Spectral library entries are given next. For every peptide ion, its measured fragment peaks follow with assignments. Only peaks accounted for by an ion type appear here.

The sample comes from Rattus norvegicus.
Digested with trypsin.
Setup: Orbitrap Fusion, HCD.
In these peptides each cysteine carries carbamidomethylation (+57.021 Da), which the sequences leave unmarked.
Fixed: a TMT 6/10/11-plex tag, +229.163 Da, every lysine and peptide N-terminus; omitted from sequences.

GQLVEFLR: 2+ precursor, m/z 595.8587
120.081 <34> [imm F]
157.108 <3> [y1-H2O+]
158.092 <15> [y1-NH3+]
175.119 <65> [y1+]
201.123 <2> [int. VE-CO]
229.118 <4> [int. VE]
230.170 <39> [tag ion]
233.165 <11> [int. FL-CO]
249.123 <4> [int. EF-CO]
259.197 <5> [a1+]
261.160 <5> [int. FL]
271.177 <15> [y2-NH3+]
277.118 <4> [int. EF]
287.192 <12> [b1+]
288.203 <7> [y2+]
342.203 <3> [int. LVE]
376.187 <3> [int. VEF]
387.256 <11> [a2+]
415.251 <42> [b2+]
418.246 <8> [y3-NH3+]
435.272 <33> [y3+]
500.340 <19> [a3+]
528.335 <70> [b3+]
547.288 <3> [y4-NH3+]
564.315 <7> [y4+]
586.854 <4> [prec-H2O++]
587.346 <4> [prec-NH3++]
599.409 <10> [a4+]
627.404 <50> [b4+]
663.383 <10> [y5+]
728.452 <16> [a5+]
756.446 <100> [b5+]
776.467 <11> [y6+]
875.520 <15> [a6+]
903.515 <30> [b6+]
How sure: high